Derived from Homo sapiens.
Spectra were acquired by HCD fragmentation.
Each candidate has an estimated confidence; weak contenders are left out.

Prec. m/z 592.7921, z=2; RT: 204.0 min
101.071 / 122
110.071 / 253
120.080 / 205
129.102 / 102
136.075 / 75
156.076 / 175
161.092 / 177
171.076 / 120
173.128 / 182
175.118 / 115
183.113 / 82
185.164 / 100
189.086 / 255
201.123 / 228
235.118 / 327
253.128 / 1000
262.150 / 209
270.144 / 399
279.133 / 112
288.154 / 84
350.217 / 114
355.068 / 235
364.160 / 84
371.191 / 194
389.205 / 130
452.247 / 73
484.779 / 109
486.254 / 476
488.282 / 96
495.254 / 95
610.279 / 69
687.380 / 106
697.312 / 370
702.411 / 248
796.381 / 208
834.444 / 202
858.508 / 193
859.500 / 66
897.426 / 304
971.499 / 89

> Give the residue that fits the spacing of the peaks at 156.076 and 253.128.
Peak-to-peak difference 97.052; matches proline (P), residue mass 97.053.

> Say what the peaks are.
  156.076 y1
  253.128 y2
  495.254 y4
  610.279 y5
  697.312 y6
  796.381 y7
  897.426 y8
  189.086 b2
  288.154 b3
  389.205 b4
  235.118 y2-H2O
  364.160 y3-H2O
  171.076 b2-H2O
  270.144 b3-H2O
  371.191 b4-H2O
  161.092 a2
  173.128 int VT-CO
  183.113 int VT-H2O
  201.123 int VT
  110.071 H immonium

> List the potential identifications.
TSVTVSDLEPH
Confidence: 0.99